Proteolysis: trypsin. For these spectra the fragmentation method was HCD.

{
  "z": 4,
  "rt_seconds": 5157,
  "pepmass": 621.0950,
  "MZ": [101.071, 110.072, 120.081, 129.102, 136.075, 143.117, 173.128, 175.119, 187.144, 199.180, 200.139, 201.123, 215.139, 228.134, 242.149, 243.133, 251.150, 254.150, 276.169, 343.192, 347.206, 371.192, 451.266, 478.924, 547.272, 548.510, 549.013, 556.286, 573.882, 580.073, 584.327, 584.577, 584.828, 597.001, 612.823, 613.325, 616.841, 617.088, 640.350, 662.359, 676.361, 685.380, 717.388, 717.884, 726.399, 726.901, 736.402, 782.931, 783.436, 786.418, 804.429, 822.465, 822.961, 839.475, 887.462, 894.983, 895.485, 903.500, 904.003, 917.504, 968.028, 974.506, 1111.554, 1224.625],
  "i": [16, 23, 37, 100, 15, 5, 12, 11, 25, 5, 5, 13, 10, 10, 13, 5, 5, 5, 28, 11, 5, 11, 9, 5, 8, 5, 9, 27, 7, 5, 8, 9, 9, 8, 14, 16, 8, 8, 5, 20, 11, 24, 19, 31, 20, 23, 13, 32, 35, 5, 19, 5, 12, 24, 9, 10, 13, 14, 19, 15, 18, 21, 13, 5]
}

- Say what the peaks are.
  [(101.071, "imm(Q)"), (110.072, "imm(H)"), (120.081, "imm(F)"), (136.075, "imm(Y)"), (173.128, "int. SL-CO"), (175.119, "y1"), (200.139, "int. KA"), (201.123, "int. SL"), (215.139, "int. LE-CO"), (228.134, "int. QV"), (242.149, "int. QL"), (243.133, "int. LE"), (251.150, "int. LH"), (276.169, "b2"), (343.192, "y5(2+)"), (347.206, "b3"), (371.192, "y9(3+)"), (451.266, "y3"), (547.272, "y9-H2O(2+)"), (556.286, "y9(2+)"), (584.327, "y20(4+)"), (584.577, "y20(4+) iso1"), (584.828, "y20(4+) iso2"), (612.823, "y10(2+)"), (613.325, "y10(2+) iso1"), (616.841, "prec-NH3(4+)"), (617.088, "prec-NH3(4+) iso1"), (662.359, "y11(2+)"), (676.361, "b6"), (685.380, "y5"), (717.388, "y12-H2O(2+)"), (717.884, "y12-NH3(2+)"), (726.399, "y12(2+)"), (726.901, "y12(2+) iso1"), (782.931, "y13(2+)"), (783.436, "y13(2+) iso1"), (786.418, "y6"), (804.429, "b7"), (839.475, "y14(2+)"), (887.462, "y7"), (894.983, "y15-NH3(2+)"), (895.485, "y15-NH3(2+) iso1"), (903.500, "y15(2+)"), (904.003, "y15(2+) iso1"), (917.504, "b8"), (968.028, "y16(2+)"), (974.506, "y8"), (1111.554, "y9"), (1224.625, "y10")]

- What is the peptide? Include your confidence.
  FKASLEQLLQVLHSTTPHYIR (99%)